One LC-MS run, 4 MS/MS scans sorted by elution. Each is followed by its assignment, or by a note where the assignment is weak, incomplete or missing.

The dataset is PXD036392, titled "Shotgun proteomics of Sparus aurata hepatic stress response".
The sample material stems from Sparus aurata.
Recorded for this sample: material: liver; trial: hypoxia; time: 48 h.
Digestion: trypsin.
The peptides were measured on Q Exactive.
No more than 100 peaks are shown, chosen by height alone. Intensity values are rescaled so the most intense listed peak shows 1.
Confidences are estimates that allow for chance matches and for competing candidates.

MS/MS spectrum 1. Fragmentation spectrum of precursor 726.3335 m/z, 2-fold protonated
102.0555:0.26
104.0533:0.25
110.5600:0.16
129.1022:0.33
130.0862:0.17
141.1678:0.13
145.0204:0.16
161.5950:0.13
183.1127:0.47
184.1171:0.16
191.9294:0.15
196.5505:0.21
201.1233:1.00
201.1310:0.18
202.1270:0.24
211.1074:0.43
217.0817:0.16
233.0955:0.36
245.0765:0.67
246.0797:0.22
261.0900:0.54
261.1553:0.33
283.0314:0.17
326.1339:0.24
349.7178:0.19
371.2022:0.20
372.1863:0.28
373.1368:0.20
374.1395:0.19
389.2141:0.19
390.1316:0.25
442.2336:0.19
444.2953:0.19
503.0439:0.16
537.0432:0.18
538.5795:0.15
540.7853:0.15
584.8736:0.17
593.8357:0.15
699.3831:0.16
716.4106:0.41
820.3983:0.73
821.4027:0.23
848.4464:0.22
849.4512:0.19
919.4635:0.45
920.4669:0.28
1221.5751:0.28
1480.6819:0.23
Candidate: MEEAAVEC[+57.0215]SGIVR as its M+1 isotope
Match confidence: low
Assigned peaks: 102.0555 imm(E); 104.0533 imm(M); 233.0955 a2; 261.0900 b2; 390.1316 b3; 444.2953 y4; 820.3983 y7; 821.4027 y7 iso1; 919.4635 y8; 920.4669 y8 iso1

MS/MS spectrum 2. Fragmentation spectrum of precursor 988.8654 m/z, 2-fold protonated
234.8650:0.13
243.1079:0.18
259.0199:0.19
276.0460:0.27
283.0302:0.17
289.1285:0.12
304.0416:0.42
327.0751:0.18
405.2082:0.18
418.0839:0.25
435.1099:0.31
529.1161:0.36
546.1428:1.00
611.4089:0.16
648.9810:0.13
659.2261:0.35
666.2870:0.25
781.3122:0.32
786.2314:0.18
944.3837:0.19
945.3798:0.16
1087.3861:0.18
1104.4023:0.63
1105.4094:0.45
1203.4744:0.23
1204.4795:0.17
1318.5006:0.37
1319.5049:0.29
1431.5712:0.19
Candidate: C[+39.9949]C[+57.0215]NQLDVC[+57.0215]YDTC[+57.0215]GSNK
Match confidence: fairly high
Mods: cyclised carbamidomethylation on C1, carbamidomethylation on C2, carbamidomethylation on C8 and carbamidomethylation on C12; Intensity explained: 78%; From protein: Group XIIB secretory phospholipase A2-like protein (PLA2G12B, A0A671TP37)
Assigned peaks: 243.1079 int(NQ); 276.0460 a2; 304.0416 b2; 405.2082 y4; 418.0839 b3; 529.1161 b4-NH3; 546.1428 b4; 659.2261 b5; 666.2870 y6; 781.3122 y7; 944.3837 y8; 945.3798 y8 iso1; 1087.3861 y9-NH3; 1104.4023 y9; 1105.4094 y9 iso1; 1203.4744 y10; 1204.4795 y10 iso1; 1318.5006 y11; 1319.5049 y11 iso1

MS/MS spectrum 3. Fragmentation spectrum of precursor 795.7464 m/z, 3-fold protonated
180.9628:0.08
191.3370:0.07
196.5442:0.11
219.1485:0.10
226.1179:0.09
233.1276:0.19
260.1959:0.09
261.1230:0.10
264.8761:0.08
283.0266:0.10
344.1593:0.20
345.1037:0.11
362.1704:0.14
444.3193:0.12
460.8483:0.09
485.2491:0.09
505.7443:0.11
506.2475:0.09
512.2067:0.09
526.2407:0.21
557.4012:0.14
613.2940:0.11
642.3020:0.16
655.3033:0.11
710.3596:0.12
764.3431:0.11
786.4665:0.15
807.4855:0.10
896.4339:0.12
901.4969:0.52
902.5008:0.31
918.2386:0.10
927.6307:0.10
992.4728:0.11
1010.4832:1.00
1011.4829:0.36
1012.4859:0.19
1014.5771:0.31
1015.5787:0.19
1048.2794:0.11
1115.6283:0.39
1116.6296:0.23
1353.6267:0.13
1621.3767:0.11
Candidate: VFTHPQWNPYTIN[+0.9840]NDIALIK
Match confidence: fairly high
Mods: deamidation on N13; Intensity explained: 78%
Assigned peaks: 219.1485 a2; 226.1179 int(PQ); 233.1276 int(PY-CO); 260.1959 y2; 261.1230 int(PY); 344.1593 int(PYT-H2O); 345.1037 int(N[+0.9840]ND); 362.1704 int(PYT); 444.3193 y4; 485.2491 b4; 505.7443 b8²⁺; 506.2475 b8²⁺ iso1; 526.2407 int(PQWN); 557.4012 y5; 710.3596 b6; 786.4665 y7; 896.4339 b7; 901.4969 y8; 902.5008 y8 iso1; 992.4728 b8-H2O; 1010.4832 b8; 1011.4829 b8 iso1; 1012.4859 b8 iso2; 1014.5771 y9; 1015.5787 y9 iso1; 1115.6283 y10; 1116.6296 y10 iso1; 1353.6267 b11-H2O

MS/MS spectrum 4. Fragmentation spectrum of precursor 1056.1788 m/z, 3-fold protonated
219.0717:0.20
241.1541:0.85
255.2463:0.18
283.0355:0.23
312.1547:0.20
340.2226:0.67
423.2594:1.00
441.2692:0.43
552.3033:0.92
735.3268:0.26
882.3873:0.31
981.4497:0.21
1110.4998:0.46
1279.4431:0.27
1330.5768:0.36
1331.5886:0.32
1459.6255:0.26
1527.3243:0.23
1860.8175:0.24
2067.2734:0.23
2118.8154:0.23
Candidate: [+27.9949]-VIVTEIDPINALQAAMEGYEVTTMDEASK
Match confidence: low
Assigned peaks: 241.1541 b2; 340.2226 b3; 423.2594 b4-H2O; 441.2692 b4; 552.3033 b5-H2O; 882.3873 y8; 981.4497 y9; 1110.4998 y10; 1330.5768 y12; 1331.5886 y12 iso1; 1459.6255 y13; 1860.8175 y17